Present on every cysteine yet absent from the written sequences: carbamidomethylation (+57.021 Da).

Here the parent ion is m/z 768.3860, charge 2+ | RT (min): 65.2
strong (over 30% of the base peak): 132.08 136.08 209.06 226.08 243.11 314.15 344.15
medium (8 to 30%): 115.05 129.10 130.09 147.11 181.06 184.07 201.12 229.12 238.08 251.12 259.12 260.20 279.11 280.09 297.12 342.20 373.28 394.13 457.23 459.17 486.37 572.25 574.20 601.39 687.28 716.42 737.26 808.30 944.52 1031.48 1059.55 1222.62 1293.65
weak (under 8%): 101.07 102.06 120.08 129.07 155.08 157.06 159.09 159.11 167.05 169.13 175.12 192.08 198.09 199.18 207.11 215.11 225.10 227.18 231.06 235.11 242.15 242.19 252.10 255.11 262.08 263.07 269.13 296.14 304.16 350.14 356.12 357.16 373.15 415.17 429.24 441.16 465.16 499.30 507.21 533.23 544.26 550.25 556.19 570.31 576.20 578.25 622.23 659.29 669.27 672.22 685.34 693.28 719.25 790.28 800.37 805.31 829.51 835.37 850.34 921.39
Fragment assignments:
ion	m/z
b2+	243.11
b2-NH3+	226.08
b3+	314.15
imm. Y	136.08
int. DDL	344.15
y1+	147.11
y3+	373.28
int. DDLD	459.17
y1-H2O+	129.10
b3-NH3+	297.12
y2+	260.20
y9+	1059.55
y11+	1293.65
int. YDD	394.13
y4+	486.37
y1-NH3+	130.09
int. DL	229.12
int. LDDI	457.23
y10+	1222.62
y8+	944.52
y5+	601.39
int. DL-CO	201.12
y6+	716.42
int. DIL	342.20
y7+	829.51
int. AY-CO	207.11
int. IL	227.18
int. IL-CO	199.18
int. AYDD	465.16
imm. Q	101.07
int. DD	231.06
a2+	215.11
int. AYD	350.14
b3-H2O+	296.14
int. AY	235.11
b2-H2O+	225.10
int. YDDL	507.21
y2-H2O+	242.19
Best hit: NQAYDDLDDILLK (very strong)
Formula: C67H106N16O25; Mass error: +3.9 ppm; Intensity explained: 57%; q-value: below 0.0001; Observed mass: 1534.757 Da

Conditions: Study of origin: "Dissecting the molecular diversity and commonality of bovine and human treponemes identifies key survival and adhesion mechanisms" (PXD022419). Conditions of this sample: material: cell pellet. The proteins underwent trypsin digestion. MS instrument: Q Exactive.